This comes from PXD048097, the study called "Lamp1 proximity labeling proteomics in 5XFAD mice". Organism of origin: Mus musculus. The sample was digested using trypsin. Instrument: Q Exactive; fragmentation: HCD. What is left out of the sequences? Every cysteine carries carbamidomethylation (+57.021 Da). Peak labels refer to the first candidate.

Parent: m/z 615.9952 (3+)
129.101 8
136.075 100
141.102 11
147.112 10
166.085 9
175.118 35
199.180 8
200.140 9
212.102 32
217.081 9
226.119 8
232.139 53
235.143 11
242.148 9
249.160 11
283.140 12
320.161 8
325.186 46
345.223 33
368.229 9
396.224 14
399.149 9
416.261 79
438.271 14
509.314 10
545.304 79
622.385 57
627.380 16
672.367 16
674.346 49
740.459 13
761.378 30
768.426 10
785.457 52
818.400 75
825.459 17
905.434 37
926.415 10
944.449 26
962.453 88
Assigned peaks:
m/z 175.118: y1
m/z 232.139: y2
m/z 345.223: y3
m/z 416.261: y4
m/z 545.304: y5
m/z 674.346: y6
m/z 761.378: y7
m/z 818.400: y8
m/z 905.434: y9
m/z 962.453: y10
m/z 283.140: b3
m/z 396.224: b4
m/z 509.314: b5
m/z 622.385: b6
m/z 785.457: b7
m/z 944.449: y10-H2O
m/z 768.426: b7-NH3
m/z 141.102: a2
m/z 368.229: a4
m/z 212.102: int PN
m/z 217.081: int SE
m/z 242.148: int ALG
m/z 320.161: int YVG
m/z 325.186: int PNI
m/z 438.271: int PNIL
m/z 136.075: imm. Y
Putative peptide: APNILLYVGSGSEEALGR
Match confidence: 99%
Mods: none
Calculated mass: 1844.9632 Da
Share of listed intensity explained: 86%
Bonds covered: 15 of 17
Organism: Mus musculus
Neutral mass: 1844.964 Da
Order not shown by the fragments: A1-N3